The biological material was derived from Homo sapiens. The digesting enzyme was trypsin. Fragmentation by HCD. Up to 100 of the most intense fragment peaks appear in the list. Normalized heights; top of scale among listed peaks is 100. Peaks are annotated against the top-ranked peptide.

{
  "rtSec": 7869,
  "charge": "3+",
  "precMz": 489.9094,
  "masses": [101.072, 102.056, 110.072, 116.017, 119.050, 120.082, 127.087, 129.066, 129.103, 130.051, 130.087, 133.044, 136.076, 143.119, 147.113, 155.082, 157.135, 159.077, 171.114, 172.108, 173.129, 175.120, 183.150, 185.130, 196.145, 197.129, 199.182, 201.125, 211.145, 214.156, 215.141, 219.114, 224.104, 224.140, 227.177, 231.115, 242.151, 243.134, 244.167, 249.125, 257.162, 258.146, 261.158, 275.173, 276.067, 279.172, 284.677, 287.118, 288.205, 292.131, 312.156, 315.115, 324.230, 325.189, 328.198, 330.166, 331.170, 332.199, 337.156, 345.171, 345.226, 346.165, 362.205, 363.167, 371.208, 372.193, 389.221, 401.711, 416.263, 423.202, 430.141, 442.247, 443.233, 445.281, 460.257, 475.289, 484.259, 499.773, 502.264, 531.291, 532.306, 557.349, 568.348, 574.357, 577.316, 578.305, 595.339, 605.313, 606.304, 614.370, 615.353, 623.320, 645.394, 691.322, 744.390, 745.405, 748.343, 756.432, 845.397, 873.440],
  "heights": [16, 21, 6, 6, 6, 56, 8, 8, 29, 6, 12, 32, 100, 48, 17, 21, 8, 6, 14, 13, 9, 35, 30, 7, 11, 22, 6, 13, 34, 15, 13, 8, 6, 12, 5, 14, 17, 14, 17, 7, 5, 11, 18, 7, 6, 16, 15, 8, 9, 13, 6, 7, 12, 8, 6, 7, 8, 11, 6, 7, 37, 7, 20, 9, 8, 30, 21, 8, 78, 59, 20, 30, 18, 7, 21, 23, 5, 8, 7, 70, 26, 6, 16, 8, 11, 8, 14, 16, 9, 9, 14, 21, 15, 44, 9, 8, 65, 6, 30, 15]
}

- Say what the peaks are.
  - 175.120: y1 +R
- 288.205: y2 +I
- 345.226: y3 +G
- 416.263: y4 +A
- 531.291: y5 +D
- 691.322: y6 +C(cam)
- 346.165: y6(2+)
- 748.343: y7 +G
- 845.397: y8 +P
- 423.202: y8(2+)
- 242.151: b2 +QL
- 389.221: b3 +F
- 460.257: b4 +A
- 623.320: b5 +Y
- 328.198: y3-NH3
- 337.156: y6-H2O(2+)
- 224.140: b2-H2O
- 371.208: b3-H2O
- 372.193: b3-NH3
- 442.247: b4-H2O
- 443.233: b4-NH3
- 605.313: b5-H2O
- 101.072: a1
- 214.156: a2
- 127.087: internal-PG-CO
- 129.066: internal-AG
- 143.119: internal-GI-CO
- 155.082: internal-PG
- 171.114: internal-GI
- 219.114: internal-FA
- 276.067: internal-C(cam)D
- 315.115: internal-PGC(cam)
- 332.199: internal-LFA
- 430.141: internal-PGC(cam)D
- 120.082: imm F
- 133.044: imm C(cam)
- 136.076: imm Y

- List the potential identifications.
  QLFAYPGC(cam)DAGIR
Match confidence: 99%

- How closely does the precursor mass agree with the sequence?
  The m/z should be 489.9065 in theory, so the error is +5.9 ppm.

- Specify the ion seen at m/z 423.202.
  The identity of the m/z 423.202 peak is y8(2+): the last 8 residues (PGCDAGIR), charge 2+.

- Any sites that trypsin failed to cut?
  No missed cleavages.